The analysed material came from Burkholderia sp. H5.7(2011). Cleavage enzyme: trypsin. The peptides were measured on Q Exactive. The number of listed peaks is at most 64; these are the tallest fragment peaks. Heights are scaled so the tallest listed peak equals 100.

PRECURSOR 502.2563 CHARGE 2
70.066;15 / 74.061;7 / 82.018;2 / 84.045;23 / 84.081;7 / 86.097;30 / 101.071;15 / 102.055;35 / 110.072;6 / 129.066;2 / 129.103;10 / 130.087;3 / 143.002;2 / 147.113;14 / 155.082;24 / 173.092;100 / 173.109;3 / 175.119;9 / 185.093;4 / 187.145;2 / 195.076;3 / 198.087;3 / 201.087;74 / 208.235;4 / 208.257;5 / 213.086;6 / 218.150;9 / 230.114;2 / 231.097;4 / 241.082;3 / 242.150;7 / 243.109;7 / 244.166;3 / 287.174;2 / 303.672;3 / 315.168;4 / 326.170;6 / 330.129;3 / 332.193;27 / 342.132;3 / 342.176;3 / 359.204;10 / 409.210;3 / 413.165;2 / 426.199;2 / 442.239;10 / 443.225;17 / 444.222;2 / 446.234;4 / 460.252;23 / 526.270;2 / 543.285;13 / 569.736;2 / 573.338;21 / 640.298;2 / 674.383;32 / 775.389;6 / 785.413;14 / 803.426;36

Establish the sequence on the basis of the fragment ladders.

The precursor m/z of 502.2563 at charge 2+ translates to a neutral mass of 1002.498 Da.

Start at 19.018 (water plus a proton) and follow the y series from the C-terminus:
y1 147.113: +128.095 = K
y2 218.150: +71.037 = A
y3 332.193: +114.043 = N
y4 460.252: +128.059 = Q
y5 573.338: +113.086 = L/I
y6 674.383: +101.045 = T
y7 803.426: +129.043 = E
Gap between the last y ion and the whole peptide (MH+): 200.08 = a gap that may be A + E (this step gives no order)

Reading from the N-terminal end, the b series starts at a proton (1.007):
b2 201.087: +200.080 = a gap that may be A + E (this step gives no order)
b3 330.129: +129.042 = E

The steps fix <200.080>ETLQNAK, where a mass stands for residues that they leave open. L is written for L/I.

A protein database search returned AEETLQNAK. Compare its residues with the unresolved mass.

200.080 = AE (calculated 200.080)
Its calculated mass is 1002.498 Da, and the precursor gives 1002.498.

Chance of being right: 0.99
Matched peaks:
74.061,imm. T
84.045,imm. E-H2O
84.081,imm. K-NH3
86.097,imm. L/I
101.071,imm. Q
102.055,imm. E
129.103,y1-H2O
130.087,y1-NH3
147.113,y1
173.092,a2
201.087,b2
213.086,ET-H2O internal
218.150,y2
231.097,ET internal
242.150,LQ internal
243.109,QN internal
287.174,y5(2+)
315.168,y3-NH3
330.129,b3
332.193,y3
413.165,b4-H2O
442.239,y4-H2O
443.225,y4-NH3
460.252,y4
573.338,y5
674.383,y6
785.413,y7-H2O
803.426,y7